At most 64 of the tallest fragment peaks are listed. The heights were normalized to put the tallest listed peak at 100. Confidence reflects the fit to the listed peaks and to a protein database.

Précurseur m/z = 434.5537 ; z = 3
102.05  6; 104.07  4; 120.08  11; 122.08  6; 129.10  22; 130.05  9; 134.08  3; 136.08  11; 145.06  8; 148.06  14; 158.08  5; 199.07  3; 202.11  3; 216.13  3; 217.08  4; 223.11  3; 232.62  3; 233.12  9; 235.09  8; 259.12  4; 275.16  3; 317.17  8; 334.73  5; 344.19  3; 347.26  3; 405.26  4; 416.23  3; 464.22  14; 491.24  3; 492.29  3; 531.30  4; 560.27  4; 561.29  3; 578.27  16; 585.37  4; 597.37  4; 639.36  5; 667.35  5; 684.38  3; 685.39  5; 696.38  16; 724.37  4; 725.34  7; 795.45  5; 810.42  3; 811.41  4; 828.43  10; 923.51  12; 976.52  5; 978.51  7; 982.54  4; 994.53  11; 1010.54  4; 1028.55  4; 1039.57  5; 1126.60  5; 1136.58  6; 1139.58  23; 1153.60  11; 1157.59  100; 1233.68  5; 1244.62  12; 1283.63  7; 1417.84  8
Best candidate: GSYRIFSKGASE - 0.99
Mods: none
Molecular formula: C57H88N16O19
Precursor mass error: -1.5 ppm
Cleavages seen: 9 of 11
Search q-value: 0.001
Measured neutral mass: 1300.639 Da
Order not fixed by the main ion series: K8-A10
Marked peaks: 1157.59 y10+, 1139.58 y10-H2O+, 578.27 y6+, 696.38 a6+, 464.22 b4+, 148.06 y1+, 1244.62 y11+, 994.53 y9+, 120.08 immonium F, 136.08 immonium Y, 130.05 y1-H2O+, 235.09 y2+, 145.06 b2+, 725.34 y7+, 978.51 b9-H2O+, 102.05 immonium E, 1136.58 b11-H2O+, 976.52 y9-H2O+, 811.41 b7+, 724.37 b6+, 217.08 y2-H2O+, 560.27 y6-H2O+, 232.62 b4++, 344.19 int(SKGA), 491.24 y5+, 216.13 int(SK)

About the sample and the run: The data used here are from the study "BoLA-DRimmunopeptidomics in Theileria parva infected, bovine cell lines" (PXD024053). Species: Bos taurus. The peptides under study were measured in the absence of a protease digestion step.